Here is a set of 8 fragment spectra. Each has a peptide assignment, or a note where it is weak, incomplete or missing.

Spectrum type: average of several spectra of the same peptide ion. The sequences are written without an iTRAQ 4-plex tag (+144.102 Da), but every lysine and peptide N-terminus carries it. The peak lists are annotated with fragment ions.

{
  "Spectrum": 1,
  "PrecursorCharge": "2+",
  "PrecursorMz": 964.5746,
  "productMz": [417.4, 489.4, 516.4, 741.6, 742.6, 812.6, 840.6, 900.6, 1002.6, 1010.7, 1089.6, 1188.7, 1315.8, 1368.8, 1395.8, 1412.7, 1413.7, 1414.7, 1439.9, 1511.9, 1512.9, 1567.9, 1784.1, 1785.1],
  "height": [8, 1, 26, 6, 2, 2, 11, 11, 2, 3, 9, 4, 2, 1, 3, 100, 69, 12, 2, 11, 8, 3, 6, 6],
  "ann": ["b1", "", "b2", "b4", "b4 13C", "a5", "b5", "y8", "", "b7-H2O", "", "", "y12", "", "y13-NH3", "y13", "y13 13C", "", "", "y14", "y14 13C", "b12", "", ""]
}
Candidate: KVPQVSTPTLVEVSR
Confidence in the match: 0.99
Theoretical neutral mass: 1927.1346 Da

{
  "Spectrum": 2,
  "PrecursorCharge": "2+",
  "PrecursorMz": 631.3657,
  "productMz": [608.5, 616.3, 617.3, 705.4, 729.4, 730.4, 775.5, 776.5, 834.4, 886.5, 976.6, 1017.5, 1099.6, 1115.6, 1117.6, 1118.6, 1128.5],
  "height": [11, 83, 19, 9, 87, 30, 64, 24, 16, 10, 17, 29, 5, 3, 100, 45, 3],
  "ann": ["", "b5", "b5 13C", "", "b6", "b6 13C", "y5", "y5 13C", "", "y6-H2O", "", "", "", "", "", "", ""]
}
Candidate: AAAEELLEK
Confidence in the match: 0.90
Theoretical neutral mass: 1260.7169 Da

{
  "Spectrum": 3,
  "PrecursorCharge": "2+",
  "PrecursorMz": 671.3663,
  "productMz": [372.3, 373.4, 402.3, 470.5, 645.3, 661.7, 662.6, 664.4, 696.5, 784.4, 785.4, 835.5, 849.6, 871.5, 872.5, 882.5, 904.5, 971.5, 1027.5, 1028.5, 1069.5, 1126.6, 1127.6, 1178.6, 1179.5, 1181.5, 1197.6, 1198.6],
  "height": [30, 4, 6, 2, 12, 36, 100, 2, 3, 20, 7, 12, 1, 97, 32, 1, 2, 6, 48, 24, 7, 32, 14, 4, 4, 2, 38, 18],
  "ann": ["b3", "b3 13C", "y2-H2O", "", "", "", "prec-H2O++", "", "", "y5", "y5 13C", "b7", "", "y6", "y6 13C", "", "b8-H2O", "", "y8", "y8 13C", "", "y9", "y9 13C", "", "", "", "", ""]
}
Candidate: AVGVSNYSEK
Confidence in the match: 0.99
Theoretical neutral mass: 1340.7180 Da

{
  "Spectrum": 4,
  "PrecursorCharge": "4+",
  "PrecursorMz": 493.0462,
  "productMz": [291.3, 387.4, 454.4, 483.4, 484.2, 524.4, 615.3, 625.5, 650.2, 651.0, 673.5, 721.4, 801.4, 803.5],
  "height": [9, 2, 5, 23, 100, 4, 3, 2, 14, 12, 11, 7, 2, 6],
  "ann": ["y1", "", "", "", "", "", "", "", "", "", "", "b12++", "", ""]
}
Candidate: GMVLAKPGSITPHTK
Confidence in the match: 0.60
Alternatives: other [0.40]

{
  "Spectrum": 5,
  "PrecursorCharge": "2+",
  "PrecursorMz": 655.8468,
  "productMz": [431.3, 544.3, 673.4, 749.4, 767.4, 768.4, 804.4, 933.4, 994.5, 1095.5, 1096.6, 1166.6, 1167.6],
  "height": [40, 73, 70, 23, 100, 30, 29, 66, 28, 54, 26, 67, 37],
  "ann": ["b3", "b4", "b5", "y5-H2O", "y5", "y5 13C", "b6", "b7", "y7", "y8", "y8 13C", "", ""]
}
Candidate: ATNLEMESK
Confidence in the match: 0.99
Theoretical neutral mass: 1309.6791 Da

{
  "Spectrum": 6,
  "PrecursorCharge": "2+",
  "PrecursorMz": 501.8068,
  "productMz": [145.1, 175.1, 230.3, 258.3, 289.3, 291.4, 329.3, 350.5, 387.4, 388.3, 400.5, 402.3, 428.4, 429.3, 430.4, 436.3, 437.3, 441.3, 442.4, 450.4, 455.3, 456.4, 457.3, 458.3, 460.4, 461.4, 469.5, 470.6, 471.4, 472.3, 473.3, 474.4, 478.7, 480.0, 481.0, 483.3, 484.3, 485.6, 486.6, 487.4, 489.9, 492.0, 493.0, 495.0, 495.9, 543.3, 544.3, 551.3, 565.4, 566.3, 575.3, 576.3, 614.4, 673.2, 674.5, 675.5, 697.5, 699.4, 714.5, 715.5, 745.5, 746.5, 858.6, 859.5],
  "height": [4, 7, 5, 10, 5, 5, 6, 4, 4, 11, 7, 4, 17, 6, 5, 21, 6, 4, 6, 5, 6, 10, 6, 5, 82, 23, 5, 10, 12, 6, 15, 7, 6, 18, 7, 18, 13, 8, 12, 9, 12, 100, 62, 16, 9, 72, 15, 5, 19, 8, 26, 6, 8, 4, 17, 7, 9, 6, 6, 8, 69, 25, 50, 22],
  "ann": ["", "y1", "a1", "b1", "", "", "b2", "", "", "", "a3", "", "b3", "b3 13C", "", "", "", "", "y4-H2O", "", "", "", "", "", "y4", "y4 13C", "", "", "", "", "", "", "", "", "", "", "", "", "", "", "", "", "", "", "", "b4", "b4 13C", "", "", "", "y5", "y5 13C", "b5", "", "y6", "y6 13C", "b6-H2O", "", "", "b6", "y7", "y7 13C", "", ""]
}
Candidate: LAVDATLR
Confidence in the match: 0.99
Theoretical neutral mass: 1001.5991 Da

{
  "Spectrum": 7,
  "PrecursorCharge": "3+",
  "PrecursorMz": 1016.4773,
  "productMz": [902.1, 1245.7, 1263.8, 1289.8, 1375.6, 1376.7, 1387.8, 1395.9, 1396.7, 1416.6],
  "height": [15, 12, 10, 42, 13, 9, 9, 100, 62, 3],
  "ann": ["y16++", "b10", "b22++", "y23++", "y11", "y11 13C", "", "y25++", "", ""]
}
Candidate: LPDSFRPSSNPGTGDFEVTYVDDTMR
Confidence in the match: 0.60
Alternatives: other [0.40]

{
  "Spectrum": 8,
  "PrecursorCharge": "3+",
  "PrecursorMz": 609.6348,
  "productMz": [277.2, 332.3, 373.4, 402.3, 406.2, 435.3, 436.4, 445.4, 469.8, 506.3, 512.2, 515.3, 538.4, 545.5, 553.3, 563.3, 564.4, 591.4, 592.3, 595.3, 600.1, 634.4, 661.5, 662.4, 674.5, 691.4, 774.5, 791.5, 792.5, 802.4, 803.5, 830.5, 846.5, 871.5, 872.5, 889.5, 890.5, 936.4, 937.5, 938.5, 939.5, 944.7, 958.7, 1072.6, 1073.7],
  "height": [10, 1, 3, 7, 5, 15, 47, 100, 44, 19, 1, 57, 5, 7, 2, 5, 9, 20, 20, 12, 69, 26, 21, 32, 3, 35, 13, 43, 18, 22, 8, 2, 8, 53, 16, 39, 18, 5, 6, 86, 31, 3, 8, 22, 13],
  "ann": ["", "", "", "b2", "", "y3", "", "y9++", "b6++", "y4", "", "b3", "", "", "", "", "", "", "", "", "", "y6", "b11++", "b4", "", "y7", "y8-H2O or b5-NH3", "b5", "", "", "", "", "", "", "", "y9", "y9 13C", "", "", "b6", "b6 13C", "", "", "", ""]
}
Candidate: EQIFEM(+15.99)PTGGAAIM(+15.99)R
Confidence in the match: 0.99
Theoretical neutral mass: 1825.8824 Da

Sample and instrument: The sample was taken from Arabidopsis thaliana. Fragmentation = CID. Fragment masses are of low resolution, good to about 0.5 m/z.